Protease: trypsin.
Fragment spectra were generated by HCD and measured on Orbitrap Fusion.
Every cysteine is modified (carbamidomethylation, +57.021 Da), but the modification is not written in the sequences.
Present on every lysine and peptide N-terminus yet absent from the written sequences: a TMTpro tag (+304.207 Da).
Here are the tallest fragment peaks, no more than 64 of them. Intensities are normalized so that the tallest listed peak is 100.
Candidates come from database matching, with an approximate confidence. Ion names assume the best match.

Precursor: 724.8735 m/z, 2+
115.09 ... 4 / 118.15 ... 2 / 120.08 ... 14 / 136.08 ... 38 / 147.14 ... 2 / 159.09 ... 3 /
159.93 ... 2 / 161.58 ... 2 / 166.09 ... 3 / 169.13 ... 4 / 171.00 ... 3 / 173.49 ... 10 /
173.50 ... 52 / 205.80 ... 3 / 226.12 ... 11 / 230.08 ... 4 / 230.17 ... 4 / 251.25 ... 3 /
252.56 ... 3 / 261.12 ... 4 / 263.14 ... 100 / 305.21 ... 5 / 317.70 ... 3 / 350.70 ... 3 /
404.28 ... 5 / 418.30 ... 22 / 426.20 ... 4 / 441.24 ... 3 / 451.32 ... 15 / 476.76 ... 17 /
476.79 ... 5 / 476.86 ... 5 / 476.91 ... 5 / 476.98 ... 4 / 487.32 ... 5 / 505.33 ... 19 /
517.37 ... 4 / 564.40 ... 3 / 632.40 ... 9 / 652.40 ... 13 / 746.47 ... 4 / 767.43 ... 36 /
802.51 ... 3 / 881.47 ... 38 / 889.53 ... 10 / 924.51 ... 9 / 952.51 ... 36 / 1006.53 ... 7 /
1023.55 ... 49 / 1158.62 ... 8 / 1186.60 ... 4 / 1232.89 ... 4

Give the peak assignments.
y1 at 166.09; y2 at 263.14; y3 at 426.20; b1 at 418.30; b2 at 505.33; b3 at 652.40; b4 at 767.43; b5 at 881.47; b6 at 952.51; b7 at 1023.55; b8 at 1186.60; b2-H2O at 487.32; b7-NH3 at 1006.53; a6 at 924.51; a8 at 1158.62; internal DN at 230.08; internal YP at 261.12; immonium F at 120.08; immonium Y at 136.08; tag ion at 305.21

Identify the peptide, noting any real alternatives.
1. LSFDNAAYPF - 99%

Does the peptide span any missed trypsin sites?
Missed sites: 0.

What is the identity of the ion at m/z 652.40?
The ion observed at m/z 652.40 is b3. It represents the first 3 residues (LSF), charge 1+.

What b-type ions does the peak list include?
b1, b2, b3, b4, b5, b6, b7 and b8.

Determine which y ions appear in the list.
y1, y2 and y3.